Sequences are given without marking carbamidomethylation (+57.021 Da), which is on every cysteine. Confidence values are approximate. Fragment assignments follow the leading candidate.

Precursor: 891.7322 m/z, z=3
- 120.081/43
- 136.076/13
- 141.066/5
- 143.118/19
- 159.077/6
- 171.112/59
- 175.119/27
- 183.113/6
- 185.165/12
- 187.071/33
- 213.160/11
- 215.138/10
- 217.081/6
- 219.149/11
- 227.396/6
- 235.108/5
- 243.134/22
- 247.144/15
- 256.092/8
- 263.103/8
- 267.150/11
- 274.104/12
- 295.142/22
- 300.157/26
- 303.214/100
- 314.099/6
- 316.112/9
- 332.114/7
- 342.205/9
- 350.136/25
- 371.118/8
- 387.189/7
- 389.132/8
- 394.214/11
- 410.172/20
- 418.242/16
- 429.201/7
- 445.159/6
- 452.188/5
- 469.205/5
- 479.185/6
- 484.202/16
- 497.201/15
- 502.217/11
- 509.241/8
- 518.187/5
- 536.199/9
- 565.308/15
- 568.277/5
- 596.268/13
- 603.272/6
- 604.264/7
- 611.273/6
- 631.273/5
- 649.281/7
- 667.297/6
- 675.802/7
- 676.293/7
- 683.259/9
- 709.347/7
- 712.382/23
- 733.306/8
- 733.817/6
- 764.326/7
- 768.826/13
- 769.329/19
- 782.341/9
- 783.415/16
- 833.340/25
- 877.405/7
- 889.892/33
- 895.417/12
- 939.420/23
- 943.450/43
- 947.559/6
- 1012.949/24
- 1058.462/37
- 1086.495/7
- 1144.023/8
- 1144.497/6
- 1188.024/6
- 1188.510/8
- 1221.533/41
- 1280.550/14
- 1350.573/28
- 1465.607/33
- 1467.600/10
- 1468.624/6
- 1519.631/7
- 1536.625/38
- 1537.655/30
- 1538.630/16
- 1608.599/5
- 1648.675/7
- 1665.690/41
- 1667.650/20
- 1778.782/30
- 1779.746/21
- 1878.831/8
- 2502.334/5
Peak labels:
- 120.08: immonium F
- 136.08: immonium Y
- 143.12: a2
- 159.08: int GE-CO
- 171.11: b2
- 175.12: y1
- 185.17: int VI-CO
- 187.07: int GE
- 213.16: int VI
- 215.14: int IE-CO
- 217.08: int ES
- 219.15: int FV-CO
- 235.11: int DF-CO
- 243.13: int IE
- 247.14: int FV
- 256.09: int GES-H2O
- 263.10: int DF
- 267.15: int FF-CO
- 274.10: int GES
- 295.14: int FF
- 300.16: b3
- 303.21: y2
- 316.11: int EAD
- 342.21: int VIE
- 350.14: int SDF
- 387.19: b4
- 389.13: int GESD
- 394.21: int FFV
- 410.17: int DFF
- 418.24: y3
- 429.20: int IEAD
- 445.16: int EADE
- 484.20: b5-H2O
- 497.20: int SDFF
- 502.22: b5
- 509.24: int DFFV
- 565.31: y4
- 611.27: y9 2+
- 631.27: b6-H2O
- 649.28: b6
- 675.80: y10 2+
- 712.38: y5
- 733.31: y11 2+
- 768.83: y12 2+
- 769.33: y12 2+ isotope
- 783.42: y6
- 833.34: y13 2+
- 877.41: b8-H2O
- 889.89: y14 2+
- 895.42: b8
- 939.42: y15 2+
- 943.45: y7
- 1012.95: y16 2+
- 1058.46: y8
- 1086.50: y17 2+
- 1144.02: y18 2+
- 1221.53: y9
- 1280.55: y21 2+
- 1350.57: y10
- 1465.61: y11
- 1519.63: y12-NH3
- 1536.63: y12
- 1648.68: y13-NH3
- 1665.69: y13
- 1778.78: y14
ID: LGESDFFVIEADEYDCAFFDKR
ID confidence: 0.99
Modified residues: only the fixed ones | Theoretical neutral mass: 2672.1741 Da | Explained intensity: 80% | Observed mass: 2672.175 Da | Residues the ladder does not order: none

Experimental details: Species listed for the study: Escherichia coli and Saccharomyces cerevisiae. Recorded for this sample: material: recombinant Trx-Pol32 RBM (aa 248-264) fusion protein expressed in E. coli; treatment: in vitro kinase reaction with TAP-tagged Rim11. Proteins were cut into peptides with trypsin. Instrument: Orbitrap Exploris 480; fragmentation: HCD.